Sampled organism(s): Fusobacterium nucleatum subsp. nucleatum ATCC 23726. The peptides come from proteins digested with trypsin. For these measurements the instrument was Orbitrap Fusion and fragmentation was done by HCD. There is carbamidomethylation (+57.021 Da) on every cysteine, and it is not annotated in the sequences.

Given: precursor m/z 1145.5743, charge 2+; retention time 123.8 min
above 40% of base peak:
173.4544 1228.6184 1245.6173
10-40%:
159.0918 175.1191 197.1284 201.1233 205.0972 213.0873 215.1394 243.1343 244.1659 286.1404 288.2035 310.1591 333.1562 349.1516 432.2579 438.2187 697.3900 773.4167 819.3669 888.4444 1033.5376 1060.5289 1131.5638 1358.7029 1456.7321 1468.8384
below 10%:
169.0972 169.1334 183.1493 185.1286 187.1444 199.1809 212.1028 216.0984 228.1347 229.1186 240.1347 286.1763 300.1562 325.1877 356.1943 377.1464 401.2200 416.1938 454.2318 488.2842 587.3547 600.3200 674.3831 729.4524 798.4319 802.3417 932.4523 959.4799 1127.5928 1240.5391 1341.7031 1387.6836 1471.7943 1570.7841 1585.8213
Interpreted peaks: 175.1191 (y(1) +R); 432.2579 (y(4) +GTV); 674.3831 (y(6) +LE); 1033.5376 (y(9) +MVE); 1245.6173 (y(11) +PD); 1358.7029 (y(12) +I); 1471.7943 (y(13) +I); 1585.8213 (y(14) +N); 229.1186 (b(2) +IN[Deamidated]); 286.1404 (b(3) +G); 819.3669 (b(8)); 932.4523 (b(9) +I); 802.3417 (b(8)-NH3); 201.1233 (a(2)); 300.1562 (internal LEG); 349.1516 (internal GGFS); 356.1943 (internal QNI); 377.1464 (internal N[Deamidated]GGF)
ID: IN[Deamidated]GGFSQNIIPDMVELEGTVR
Probability: 95%
Modified residues: deamidation on N2
Monoisotopic mass: 2289.1311 Da
Mass error: +1.3 ppm
Explained intensity: 32%
Cleavages seen: 10 of 20
Protein match: Amidohydrolase (HMPREF0397_0972, D5RCN7)
Residues: 242-262
Organism: Fusobacterium nucleatum
Observed mass: 2289.134 Da
Order taken from the database: I1-N2, G4-Q7, P11-D12, M13-E15, L16-E17, G18-V20